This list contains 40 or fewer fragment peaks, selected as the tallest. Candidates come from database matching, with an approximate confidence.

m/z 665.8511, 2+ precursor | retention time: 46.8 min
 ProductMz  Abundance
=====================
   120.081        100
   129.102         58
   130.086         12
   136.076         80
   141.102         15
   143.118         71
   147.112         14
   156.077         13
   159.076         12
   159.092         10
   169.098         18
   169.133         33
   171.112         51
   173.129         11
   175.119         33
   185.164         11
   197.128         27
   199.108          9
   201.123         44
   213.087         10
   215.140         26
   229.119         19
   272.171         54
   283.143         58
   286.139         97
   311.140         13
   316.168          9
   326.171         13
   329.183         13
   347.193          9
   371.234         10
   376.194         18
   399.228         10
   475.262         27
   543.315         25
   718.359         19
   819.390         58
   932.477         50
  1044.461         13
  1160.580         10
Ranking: {"GIDIITNEVSNR": "99%"}
PTMs: none; Elemental formula: C55H95N17O21; Calculated mass: 1329.6888 Da; Precursor mass error: -0.9 ppm; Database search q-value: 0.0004; Precursor neutral mass: 1329.688 Da; Order taken from the database: G1-I2, T6-E8, S10-N11
What each peak is: 286.139 is b3, 143.118 is a2, 819.390 is y7, 171.112 is b2, 932.477 is y8, 175.119 is y1, 475.262 is y4, 376.194 is y3, 329.183 is internal ITN, 1160.580 is y10, 399.228 is b4

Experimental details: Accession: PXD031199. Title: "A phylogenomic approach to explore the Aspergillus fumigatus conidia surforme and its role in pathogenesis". The sample: material: conidial surface peptides (trypsin shaving); medium: potato dextrose agar. Enzymatic digestion was performed using trypsin. The mass spectrometer was Q Exactive HF.